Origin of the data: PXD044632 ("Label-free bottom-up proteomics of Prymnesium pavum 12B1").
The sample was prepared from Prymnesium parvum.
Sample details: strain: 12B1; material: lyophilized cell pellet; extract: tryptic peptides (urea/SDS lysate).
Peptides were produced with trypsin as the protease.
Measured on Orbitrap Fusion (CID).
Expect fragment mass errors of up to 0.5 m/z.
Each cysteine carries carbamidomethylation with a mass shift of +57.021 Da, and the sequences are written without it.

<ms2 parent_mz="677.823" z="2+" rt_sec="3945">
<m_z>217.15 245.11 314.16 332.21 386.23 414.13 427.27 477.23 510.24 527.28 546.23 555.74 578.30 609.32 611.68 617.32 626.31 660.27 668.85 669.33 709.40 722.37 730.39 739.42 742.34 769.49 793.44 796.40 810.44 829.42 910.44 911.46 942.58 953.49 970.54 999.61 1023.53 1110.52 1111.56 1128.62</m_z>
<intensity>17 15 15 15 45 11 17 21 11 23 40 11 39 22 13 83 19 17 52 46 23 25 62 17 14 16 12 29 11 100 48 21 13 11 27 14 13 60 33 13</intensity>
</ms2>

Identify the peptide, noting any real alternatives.
IMSINSMTSSAGR (99%)

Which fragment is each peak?
217.15 = a2; 245.11 = b2; 314.16 = b3-H2O; 332.21 = b3; 427.27 = b4-H2O; 477.23 = y5; 555.74 = y11 2+; 578.30 = y6; 668.85 = precursor-H2O 2+; 709.40 = y7; 796.40 = y8; 910.44 = y9; 911.46 = y9 13C; 1023.53 = y10; 1110.52 = y11; 1111.56 = y11 13C

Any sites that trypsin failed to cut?
None.

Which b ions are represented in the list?
b2 and b3.

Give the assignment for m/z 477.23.
The ion at m/z 477.23 is y5, corresponding to the last 5 residues (SSAGR), charge 1+.